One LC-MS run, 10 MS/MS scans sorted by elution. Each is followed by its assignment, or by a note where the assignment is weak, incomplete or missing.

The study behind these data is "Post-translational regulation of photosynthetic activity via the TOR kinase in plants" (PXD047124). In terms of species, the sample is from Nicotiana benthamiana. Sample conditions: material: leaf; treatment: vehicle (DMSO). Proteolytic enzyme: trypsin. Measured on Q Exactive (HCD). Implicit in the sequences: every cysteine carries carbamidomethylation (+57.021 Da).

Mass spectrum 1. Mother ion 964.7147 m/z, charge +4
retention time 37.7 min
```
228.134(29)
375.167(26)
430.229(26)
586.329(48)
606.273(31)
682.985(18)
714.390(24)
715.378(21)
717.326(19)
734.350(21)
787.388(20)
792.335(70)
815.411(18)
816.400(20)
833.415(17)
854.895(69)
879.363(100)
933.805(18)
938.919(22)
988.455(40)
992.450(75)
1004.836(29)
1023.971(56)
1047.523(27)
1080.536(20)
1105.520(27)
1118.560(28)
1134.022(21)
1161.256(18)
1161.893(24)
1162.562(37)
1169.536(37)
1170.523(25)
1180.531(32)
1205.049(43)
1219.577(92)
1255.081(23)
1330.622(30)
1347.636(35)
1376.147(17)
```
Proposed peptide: DYFDGKEPNKGVNPDEAVAYGAAVQGGILSGEGGDETK as its M+1 isotope (prob. 90%)
Interpreted peaks:
879.363	y_9
1219.577	y_13
992.450	y_10
792.335	y_8
1023.971	b_19²⁺
1205.049	b_23²⁺
988.455	b_18²⁺
1162.562	y_12
1169.536	b_22²⁺
1347.636	y_14
606.273	y_6
1330.622	y_14-NH3
228.134	int. VQ
1105.520	y_11
938.919	b_17²⁺
1134.022	b_21²⁺
682.985	b_19³⁺

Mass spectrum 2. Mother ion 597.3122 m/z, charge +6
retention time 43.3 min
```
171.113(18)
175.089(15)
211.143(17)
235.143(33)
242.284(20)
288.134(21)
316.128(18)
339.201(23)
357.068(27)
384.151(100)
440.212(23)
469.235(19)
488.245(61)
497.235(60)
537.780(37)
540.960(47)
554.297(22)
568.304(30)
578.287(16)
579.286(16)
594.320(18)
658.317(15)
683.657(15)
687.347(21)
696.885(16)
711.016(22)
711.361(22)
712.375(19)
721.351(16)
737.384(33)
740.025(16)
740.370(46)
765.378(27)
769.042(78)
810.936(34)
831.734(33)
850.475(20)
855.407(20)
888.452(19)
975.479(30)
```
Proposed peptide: YVLEGHDRGVNWASFHPTLPLIVSGADDRQVK as its M+2 isotope (prob. 55%); YVLEGHDRGVN(+0.98)WASFHPTLPLIVSGADDRQVK as its M+1 isotope (prob. 5%)
Interpreted peaks for the leading candidate:
488.245	y_9²⁺
537.780	y_10²⁺
235.143	a_2
975.479	y_9
888.452	y_8
594.320	y_11²⁺

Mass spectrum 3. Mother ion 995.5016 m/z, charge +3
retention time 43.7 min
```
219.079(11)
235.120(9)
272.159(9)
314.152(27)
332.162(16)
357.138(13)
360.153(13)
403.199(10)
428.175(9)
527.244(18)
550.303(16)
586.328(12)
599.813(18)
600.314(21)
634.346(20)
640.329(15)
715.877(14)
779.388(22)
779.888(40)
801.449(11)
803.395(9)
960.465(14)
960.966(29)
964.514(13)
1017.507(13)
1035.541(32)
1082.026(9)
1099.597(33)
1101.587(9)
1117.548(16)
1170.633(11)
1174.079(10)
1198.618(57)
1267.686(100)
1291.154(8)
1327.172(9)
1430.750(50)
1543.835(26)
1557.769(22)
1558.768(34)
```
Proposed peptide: MSIASFYNPGSDAVIYPAPELLEKENK as its M+1 isotope (prob. 45%); MSLASFYNPGSDAVIYPAPELLEKENK as its M+1 isotope (prob. 45%)
Interpreted peaks for the leading candidate:
1267.686	y_11
1430.750	y_12
1099.597	y_9
1035.541	y_19²⁺
314.152	b_3-H2O
1543.835	y_13
634.346	y_11²⁺
527.244	int. PGSDAV
550.303	y_9²⁺
332.162	b_3
715.877	y_12²⁺
357.138	int. PGSD
219.079	b_2
1170.633	y_10
403.199	b_4
272.159	int. SIA
428.175	int. PGSDA

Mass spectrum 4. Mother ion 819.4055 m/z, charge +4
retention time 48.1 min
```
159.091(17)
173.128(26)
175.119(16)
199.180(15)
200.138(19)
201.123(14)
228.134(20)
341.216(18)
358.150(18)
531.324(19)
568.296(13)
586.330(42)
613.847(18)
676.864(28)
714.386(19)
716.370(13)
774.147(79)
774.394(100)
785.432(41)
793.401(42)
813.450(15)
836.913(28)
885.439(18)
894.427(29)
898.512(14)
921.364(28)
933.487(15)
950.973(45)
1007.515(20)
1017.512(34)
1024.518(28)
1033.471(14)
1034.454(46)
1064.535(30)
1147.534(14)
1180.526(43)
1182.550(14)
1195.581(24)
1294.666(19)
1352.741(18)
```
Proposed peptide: GERN(+0.98)GNEYLINLIDSPGHVDFSSEVTAALR (prob. 70%); GERNGN(+0.98)EYLINLIDSPGHVDFSSEVTAALR (prob. 15%)
Interpreted peaks for the leading candidate:
1034.454	b_9
950.973	y_18²⁺
793.401	y_15²⁺
1064.535	y_20²⁺
894.427	y_17²⁺
836.913	y_16²⁺
921.364	b_8
1195.581	y_11
1007.515	y_19²⁺
1294.666	y_12
531.324	y_5
341.216	int. LIN
175.119	y_1
933.487	y_9
1147.534	b_10
716.370	y_13²⁺

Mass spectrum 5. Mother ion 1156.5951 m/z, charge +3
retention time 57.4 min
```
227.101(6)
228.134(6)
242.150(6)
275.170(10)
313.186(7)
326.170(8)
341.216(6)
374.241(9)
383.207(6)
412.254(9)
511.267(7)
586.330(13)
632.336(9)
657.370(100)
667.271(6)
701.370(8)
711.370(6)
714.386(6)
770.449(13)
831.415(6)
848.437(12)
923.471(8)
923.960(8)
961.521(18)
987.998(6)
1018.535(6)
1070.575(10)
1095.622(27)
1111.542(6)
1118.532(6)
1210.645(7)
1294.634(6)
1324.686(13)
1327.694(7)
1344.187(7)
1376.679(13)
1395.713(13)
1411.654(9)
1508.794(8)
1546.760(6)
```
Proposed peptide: QLAVMSAFIGPDQDATEALLANDPEVLPWVQK as its M+1 isotope (prob. 98%)
Interpreted peaks:
657.370	y_5
1095.622	y_9
961.521	b_9
770.449	y_6
1395.713	y_12
1324.686	y_11
848.437	b_8
275.170	y_2
374.241	y_3
412.254	b_4
326.170	int. PEV
1508.794	y_13
701.370	b_7
1210.645	y_10
511.267	int. PWVQ
313.186	b_3
227.101	int. PE
1018.535	b_10
242.150	b_2
228.134	int. VQ
383.207	int. PWV
831.415	b_8-NH3

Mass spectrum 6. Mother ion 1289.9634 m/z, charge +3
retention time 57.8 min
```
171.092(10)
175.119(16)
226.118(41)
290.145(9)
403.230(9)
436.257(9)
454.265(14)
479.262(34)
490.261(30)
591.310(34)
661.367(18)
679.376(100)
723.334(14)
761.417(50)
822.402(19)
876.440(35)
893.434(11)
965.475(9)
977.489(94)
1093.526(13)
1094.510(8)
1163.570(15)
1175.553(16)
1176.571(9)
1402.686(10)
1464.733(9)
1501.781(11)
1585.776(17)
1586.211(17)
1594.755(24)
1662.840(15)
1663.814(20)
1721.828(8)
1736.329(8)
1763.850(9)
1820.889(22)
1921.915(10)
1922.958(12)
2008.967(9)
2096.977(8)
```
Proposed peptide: no confident match

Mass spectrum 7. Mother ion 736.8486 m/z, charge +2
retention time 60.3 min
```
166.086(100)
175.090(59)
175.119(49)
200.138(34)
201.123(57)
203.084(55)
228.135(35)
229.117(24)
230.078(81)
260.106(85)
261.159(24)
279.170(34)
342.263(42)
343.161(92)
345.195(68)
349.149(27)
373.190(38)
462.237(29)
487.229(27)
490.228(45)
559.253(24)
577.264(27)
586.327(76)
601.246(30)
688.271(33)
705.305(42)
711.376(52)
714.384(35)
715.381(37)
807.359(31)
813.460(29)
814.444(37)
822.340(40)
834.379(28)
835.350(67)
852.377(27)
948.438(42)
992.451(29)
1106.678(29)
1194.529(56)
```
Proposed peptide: AMGIMNSFINDIF (prob. 99%)
Interpreted peaks:
166.086	y_1
343.161	int. IND
260.106	b_3
230.078	int. ND
345.195	a_4
835.350	b_8-NH3
175.090	a_2
201.123	int. DI-CO
1194.529	b_11
203.084	b_2
490.228	y_4-H2O
948.438	b_9-NH3
705.305	b_7
373.190	b_4
228.135	int. IN
279.170	y_2
200.138	int. IN-CO
601.246	b_6-NH3
462.237	int. NSFI
852.377	b_8
349.149	int. NSF
261.159	y_2-H2O
229.117	int. DI

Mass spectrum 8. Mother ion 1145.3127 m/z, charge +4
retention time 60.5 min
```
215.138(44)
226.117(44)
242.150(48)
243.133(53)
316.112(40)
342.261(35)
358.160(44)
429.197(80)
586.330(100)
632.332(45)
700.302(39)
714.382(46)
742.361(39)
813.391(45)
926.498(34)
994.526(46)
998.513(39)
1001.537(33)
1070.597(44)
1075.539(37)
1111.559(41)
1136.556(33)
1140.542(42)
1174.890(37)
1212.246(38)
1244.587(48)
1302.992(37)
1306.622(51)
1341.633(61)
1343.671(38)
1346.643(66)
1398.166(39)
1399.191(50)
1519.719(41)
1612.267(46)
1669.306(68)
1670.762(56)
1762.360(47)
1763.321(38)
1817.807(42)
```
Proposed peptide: IEDAIEAAIQWLDANQLAESDEFEDKMKELESVCNPIIAK as its M+2 isotope (prob. 85%)
Interpreted peaks:
429.197	b_4
1341.633	y_23²⁺
243.133	b_2
1612.267	y_28²⁺
813.391	b_8
358.160	b_3
215.138	a_2
1140.542	precursor-NH3⁴⁺
316.112	int. EDA
1398.166	y_24²⁺
742.361	b_7
1174.890	y_30³⁺
1001.537	y_9

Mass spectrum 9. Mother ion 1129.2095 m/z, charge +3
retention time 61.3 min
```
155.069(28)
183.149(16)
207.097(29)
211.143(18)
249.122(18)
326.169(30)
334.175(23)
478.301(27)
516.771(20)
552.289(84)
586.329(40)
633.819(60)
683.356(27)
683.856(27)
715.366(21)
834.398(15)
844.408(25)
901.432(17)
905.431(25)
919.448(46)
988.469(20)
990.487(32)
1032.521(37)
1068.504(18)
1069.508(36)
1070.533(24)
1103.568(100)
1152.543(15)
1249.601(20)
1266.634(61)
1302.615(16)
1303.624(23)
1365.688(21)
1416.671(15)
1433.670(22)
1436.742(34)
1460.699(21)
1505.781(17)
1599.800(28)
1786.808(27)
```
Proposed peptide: VVGEKDQYIAYVAYPLDLFEEGSVTNMFTS (prob. 90%)
Interpreted peaks:
1103.568	b_10
552.289	b_10²⁺
1266.634	b_11
633.819	b_11²⁺
919.448	b_8
1032.521	b_9
1436.742	b_13
326.169	int. PLD
207.097	y_2
1599.800	b_14
683.856	b_12²⁺ iso1
683.356	b_12²⁺
1786.808	y_16
334.175	int. AYV
715.366	int. PLDLFE
1365.688	b_12
1249.601	b_11-NH3
516.771	b_9²⁺
211.143	int. PL
249.122	int. FT
901.432	b_8-H2O
183.149	int. PL-CO

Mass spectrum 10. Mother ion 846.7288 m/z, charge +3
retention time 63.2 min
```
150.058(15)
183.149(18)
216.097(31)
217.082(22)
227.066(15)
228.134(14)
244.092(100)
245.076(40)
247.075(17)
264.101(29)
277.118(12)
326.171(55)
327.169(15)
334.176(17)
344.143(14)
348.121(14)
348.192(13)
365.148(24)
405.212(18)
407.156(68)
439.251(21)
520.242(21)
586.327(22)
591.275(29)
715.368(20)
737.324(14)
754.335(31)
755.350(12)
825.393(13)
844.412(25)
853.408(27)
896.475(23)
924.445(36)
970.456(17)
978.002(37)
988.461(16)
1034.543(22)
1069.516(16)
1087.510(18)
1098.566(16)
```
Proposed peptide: DQYIAYVAYPLDLFEEGSVTNM (prob. 99%)
Interpreted peaks:
244.092	b_2
407.156	b_3
326.171	int. PLD
924.445	b_8
754.335	b_6
216.097	a_2
264.101	y_2
591.275	b_5
853.408	b_7
365.148	y_3
586.327	int. PLDLF
439.251	int. PLDL
520.242	b_4
715.368	int. PLDLFE
405.212	int. QYI
1087.510	b_9
247.075	y_2-NH3
334.176	int. AYV
150.058	y_1
227.066	b_2-NH3
348.121	y_3-NH3
348.192	int. YIA
277.118	int. FE